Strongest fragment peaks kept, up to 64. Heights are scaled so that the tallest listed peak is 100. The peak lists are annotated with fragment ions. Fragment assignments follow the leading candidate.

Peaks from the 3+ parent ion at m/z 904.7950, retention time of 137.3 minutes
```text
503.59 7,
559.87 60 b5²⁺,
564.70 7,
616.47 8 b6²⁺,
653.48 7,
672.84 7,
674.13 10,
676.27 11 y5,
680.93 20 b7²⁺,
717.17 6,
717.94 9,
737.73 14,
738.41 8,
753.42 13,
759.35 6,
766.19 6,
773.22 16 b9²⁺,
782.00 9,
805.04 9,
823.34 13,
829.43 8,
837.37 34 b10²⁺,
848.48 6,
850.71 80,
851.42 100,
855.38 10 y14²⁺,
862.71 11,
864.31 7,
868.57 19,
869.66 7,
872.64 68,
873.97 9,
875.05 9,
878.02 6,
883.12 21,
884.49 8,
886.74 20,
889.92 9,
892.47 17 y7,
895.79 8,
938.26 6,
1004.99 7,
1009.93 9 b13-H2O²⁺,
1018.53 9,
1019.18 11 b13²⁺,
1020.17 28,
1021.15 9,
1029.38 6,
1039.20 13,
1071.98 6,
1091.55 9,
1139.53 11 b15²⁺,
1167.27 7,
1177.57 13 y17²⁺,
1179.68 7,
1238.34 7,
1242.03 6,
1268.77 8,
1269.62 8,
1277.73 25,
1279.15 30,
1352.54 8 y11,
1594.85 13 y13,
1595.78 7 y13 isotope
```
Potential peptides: {"(+229.16)-ETWK(+229.16)DLENAQFSEIQMER": "99%"}
Elemental formula: C113[13C]8H188N28[15N]2O38S; Calculated mass: 2711.3631 Da; Error: +0.0 ppm; Cleavages seen: 10 of 17; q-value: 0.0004; Protein's organism: Homo sapiens; Order not shown by the fragments: T2-K4, N8-A9, S12-E13, I14-Q15, M16-R18

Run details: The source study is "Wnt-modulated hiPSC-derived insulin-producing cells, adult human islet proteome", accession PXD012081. In terms of species, the sample is from Homo sapiens. The sample: run type: fraction series; material: hiPSC-derived pancreatic endocrine cells and adult pancreatic islets (mixed in TMT pool); extract: basic pH reversed-phase peptide fraction. The protease here was trypsin. Tandem mass spectra were obtained on Orbitrap Fusion by means of CID fragmentation. Fragment masses are of low resolution, good to about 0.5 m/z.